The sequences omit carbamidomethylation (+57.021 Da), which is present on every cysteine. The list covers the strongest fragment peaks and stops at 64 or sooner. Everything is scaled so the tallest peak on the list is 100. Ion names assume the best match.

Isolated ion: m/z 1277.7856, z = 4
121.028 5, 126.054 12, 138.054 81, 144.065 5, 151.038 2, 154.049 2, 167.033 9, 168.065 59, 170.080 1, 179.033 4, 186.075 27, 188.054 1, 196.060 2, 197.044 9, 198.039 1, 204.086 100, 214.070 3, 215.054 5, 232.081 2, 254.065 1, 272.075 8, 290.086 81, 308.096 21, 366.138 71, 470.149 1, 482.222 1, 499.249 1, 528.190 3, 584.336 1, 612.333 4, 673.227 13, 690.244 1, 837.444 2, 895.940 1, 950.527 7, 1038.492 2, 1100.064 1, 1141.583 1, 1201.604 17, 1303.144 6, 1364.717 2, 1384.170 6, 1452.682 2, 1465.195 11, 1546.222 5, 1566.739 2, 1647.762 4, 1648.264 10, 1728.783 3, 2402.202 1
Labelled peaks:
499.25 b5
612.33 b6
837.44 b8
950.53 b9
1364.72 b13
482.22 b5-NH3
584.34 a6
138.05 HexNAc fragment
144.07 HexNAc fragment
168.07 HexNAc-2H2O
186.08 HexNAc-H2O
204.09 HexNAc
290.09 NeuGc-H2O
308.10 NeuGc
366.14 HexHexNAc
528.19 Hex2HexNAc
1100.06 Y0++
1201.60 Y1++
1303.14 Y2++
1384.17 Y3++
1465.20 Y4++
1546.22 Y5++
2402.20 Y1
Top hit: LQEGALPQLPPGYPPHSGAN[+2908.9848]R
Est. probability: 0.90
Mods: an N-glycan of composition HexNAc5Hex6NeuGc3 on N20; Matched intensity: 83%; Bond coverage: 5 of 20; Protein: Histidine-rich glycoprotein (Hrg, Q9ESB3); Location: 303-323; Taxon: Mus musculus; Observed mass: 5107.113 Da

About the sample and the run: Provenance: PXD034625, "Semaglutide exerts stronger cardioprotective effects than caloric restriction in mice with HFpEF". The analysed material came from Mus musculus. Sample details: material: blood plasma. The digestion used trypsin. Ion dissociation was performed by HCD.